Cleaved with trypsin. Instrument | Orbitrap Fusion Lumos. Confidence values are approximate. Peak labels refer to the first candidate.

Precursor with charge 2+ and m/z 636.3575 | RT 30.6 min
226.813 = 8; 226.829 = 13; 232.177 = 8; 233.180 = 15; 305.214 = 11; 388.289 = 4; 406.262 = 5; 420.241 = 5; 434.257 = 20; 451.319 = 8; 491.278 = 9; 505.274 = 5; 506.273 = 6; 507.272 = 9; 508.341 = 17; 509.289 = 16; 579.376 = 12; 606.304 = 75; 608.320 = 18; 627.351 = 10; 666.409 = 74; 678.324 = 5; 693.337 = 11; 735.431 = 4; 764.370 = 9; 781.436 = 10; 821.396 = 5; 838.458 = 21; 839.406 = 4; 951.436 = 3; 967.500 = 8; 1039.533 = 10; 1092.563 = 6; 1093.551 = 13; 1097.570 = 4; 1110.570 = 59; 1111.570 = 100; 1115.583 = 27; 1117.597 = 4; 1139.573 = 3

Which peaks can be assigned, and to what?
451.319 → y1
508.341 → y2
579.376 → y3
666.409 → y4
781.436 → y5
838.458 → y6
434.257 → b1
491.278 → b2
606.304 → b3
693.337 → b4
764.370 → b5
821.396 → b6
406.262 → a1
627.351 → p-H2O²⁺
305.214 → intact tag

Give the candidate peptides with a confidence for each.
1. [TMTpro]-EGN[Deamidated]SAGK[TMTpro] [very strong, 99%]

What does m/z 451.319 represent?
The annotation at m/z 451.319 is y1, which stands for the last residue (K), charge 1+.